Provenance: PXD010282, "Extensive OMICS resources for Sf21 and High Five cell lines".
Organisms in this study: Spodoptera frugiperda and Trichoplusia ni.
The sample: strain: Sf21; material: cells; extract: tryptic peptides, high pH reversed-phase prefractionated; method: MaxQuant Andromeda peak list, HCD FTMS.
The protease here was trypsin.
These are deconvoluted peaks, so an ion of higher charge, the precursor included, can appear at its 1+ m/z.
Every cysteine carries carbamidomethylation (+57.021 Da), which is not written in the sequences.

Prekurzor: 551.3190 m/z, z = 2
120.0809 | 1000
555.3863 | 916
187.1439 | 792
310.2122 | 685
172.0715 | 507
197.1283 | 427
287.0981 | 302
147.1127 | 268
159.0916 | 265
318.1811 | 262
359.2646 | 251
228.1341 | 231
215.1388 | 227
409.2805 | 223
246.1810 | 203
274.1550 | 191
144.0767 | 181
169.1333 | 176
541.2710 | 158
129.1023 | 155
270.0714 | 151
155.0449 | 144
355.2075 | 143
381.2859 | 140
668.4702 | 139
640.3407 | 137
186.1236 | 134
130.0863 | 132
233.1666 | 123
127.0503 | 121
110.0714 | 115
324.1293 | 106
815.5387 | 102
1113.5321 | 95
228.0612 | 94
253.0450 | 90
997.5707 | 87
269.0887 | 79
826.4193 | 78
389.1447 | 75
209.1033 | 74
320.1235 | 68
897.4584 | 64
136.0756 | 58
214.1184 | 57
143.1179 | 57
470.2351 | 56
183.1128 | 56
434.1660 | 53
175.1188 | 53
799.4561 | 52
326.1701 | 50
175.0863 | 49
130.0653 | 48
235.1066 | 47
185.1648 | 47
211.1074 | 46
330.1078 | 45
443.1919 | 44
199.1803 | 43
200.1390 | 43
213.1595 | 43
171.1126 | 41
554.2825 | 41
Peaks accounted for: 147.11 -> y1 +K; 246.18 -> y2 +V; 359.26 -> y3 +L; 555.39 -> y5 +PV; 668.47 -> y6 +I; 815.54 -> y7 +F; 172.07 -> b2 +NG; 287.10 -> b3 +D; 434.17 -> b4 +F; 129.10 -> y1-H2O; 130.09 -> y1-NH3; 155.04 -> b2-NH3; 269.09 -> b3-H2O; 270.07 -> b3-NH3; 144.08 -> a2; 169.13 -> PV-CO internal; 185.16 -> VL-CO internal; 197.13 -> PV internal; 213.16 -> VL internal; 310.21 -> IPV internal; 320.12 -> GDF internal; 409.28 -> PVLV internal; 120.08 -> imm(F)
Ranking:
1. NGDFIPVLVK	0.99
Elemental formula: C52H84N12O14
Monoisotopic mass: 1100.6230 Da
Error: +0.4 ppm
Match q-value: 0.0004
Observed mass: 1100.623 Da
Stretches of unproven order: N1-G2, P6-V7